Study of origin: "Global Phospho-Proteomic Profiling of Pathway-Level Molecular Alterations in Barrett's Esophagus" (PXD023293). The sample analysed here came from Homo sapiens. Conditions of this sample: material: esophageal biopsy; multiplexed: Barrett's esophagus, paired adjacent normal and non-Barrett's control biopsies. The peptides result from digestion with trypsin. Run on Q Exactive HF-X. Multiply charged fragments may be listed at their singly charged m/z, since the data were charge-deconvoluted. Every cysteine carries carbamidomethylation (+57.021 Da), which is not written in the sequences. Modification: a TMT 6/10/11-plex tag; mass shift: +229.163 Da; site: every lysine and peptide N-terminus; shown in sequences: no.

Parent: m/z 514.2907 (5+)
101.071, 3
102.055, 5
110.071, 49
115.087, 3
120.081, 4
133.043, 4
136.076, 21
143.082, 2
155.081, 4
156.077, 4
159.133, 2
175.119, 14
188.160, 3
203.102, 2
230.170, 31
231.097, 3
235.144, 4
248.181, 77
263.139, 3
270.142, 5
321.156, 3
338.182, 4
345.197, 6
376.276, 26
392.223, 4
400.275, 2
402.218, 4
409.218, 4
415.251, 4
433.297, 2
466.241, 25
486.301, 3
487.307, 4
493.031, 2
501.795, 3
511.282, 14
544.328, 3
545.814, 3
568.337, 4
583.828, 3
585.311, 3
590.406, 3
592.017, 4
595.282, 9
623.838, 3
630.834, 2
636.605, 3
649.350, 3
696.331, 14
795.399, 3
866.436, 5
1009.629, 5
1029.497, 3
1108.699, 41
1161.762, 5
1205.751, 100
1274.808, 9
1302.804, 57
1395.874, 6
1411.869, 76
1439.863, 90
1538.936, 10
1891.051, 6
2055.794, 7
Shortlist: {"KRHEVPPHVYAVTEGAYR": "confident"}
Elemental formula: C111[13C]8H185N31[15N]2O30
Monoisotopic mass: 2566.4174 Da
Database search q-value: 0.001
Organism: Homo sapiens
Peak annotations: 102.055 Imm-E | 110.071 Imm-H | 136.076 Imm-Y | 175.119 y1 | 203.102 internal TE-CO | 230.170 tag ion | 231.097 internal TE | 235.144 internal VY-CO | 263.139 internal VY | 321.156 y2-NH3 | 338.182 y2 | 409.218 y3 | 466.241 y4 | 595.282 y5 | 696.331 y6 | 795.399 y7 | 866.436 y8 | 1009.629 b4 | 1029.497 y9 | 1108.699 b5 | 1205.751 b6 | 1274.808 a7 | 1302.804 b7 | 1411.869 a8 | 1439.863 b8 | 1538.936 b9